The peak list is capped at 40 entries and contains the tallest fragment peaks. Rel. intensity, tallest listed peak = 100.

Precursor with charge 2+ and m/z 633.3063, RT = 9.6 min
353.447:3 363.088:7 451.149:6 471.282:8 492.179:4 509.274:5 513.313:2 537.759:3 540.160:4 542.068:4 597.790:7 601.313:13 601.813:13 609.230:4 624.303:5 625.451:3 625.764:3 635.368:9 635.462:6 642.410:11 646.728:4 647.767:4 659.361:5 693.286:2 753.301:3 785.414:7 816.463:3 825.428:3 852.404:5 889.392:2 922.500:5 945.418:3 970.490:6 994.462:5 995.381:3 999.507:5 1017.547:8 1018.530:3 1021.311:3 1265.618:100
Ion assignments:
y(5): 513.313
y(10): 1017.547
y(10) 2+: 509.274
b(4): 451.149
b(7) +SSK: 753.301
y(10)-H2O: 999.507
b(9)-H2O: 945.418
precursor-CH4SO 2+: 601.313
precursor-H2O 2+: 624.303
precursor: 1265.618
precursor-CH4SO 2+ 13C: 601.813
Top candidate: M(+15.99)TSDSSKPLAGR
ID confidence: 90%
Modifications: oxidation on M1; Precursor mass error: -8.0 ppm; Intensity explained: 54%; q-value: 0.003; Source protein: Short chain dehydrogenase (CCNA_01728, A0A0H3C836); Species: Caulobacter vibrioides; Neutral mass: 1264.598 Da; Residues the ladder does not order: M1-T2, S3-D4, S5-K7, P8-R12

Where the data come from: Organism: Caulobacter vibrioides NA1000. Sample details: strain: NA1000; medium: PYE. Protease: trypsin. Data were collected on timsTOF Pro.